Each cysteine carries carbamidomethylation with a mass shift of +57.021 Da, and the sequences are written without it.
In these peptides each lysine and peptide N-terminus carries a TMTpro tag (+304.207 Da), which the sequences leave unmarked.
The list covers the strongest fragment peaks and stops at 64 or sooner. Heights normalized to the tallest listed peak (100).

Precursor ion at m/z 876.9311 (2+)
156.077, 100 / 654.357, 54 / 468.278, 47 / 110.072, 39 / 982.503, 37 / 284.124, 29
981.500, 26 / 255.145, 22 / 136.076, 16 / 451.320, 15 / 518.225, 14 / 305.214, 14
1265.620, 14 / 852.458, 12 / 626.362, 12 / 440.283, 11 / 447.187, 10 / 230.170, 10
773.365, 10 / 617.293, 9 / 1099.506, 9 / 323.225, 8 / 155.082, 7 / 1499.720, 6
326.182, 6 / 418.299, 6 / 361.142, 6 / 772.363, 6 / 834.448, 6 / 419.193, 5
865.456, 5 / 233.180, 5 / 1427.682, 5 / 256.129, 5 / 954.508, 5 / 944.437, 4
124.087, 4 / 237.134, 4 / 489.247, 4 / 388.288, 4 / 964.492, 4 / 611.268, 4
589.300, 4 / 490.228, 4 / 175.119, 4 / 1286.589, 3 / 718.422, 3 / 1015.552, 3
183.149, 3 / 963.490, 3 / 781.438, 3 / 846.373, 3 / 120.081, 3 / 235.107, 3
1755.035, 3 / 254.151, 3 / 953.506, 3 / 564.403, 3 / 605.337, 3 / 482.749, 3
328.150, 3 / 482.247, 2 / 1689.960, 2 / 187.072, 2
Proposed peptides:
1. YWPTEPGEYAVH (99%)
Modifications: only the fixed ones; Chemical formula: C77[13C]7H114N16[15N]2O23; Monoisotopic mass: 1751.8480 Da; Mass error: -0.2 ppm; Bond coverage: 8 of 11; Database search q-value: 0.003; Observed mass: 1751.848 Da; Order not fixed by the main ion series: P3-T4, P6-E8
Peak assignments: {"y1+": 156.077, "y2+": 255.145, "y3+": 326.182, "y4+": 489.247, "y7+": 772.363, "y10+": 1099.506, "b1+": 468.278, "b2+": 654.357, "b4+": 852.458, "b5+": 981.500, "b9+": 1427.682, "y2-H2O+": 237.134, "b4-H2O+": 834.448, "b5-H2O+": 963.490, "a1+": 440.283, "a2+": 626.362, "a5+": 953.506, "internal-PG": 155.082, "internal-GE": 187.072, "internal-YA": 235.107, "internal-EPG": 284.124, "internal-PTE": 328.150, "internal-PGEY": 447.187, "internal-PGEYA": 518.225, "internal-PTEPGE": 611.268, "internal-PGEYAV": 617.293, "imm(H)": 110.072, "imm(Y)": 136.076, "intact tag": 305.214}

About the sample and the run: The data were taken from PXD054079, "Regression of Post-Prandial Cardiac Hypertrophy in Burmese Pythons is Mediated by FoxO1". The sample was prepared from Python bivittatus. Peptides were produced with trypsin as the protease. For these measurements the instrument was Q Exactive HF-X. These are deconvoluted peaks, so an ion of higher charge, the precursor included, can appear at its 1+ m/z.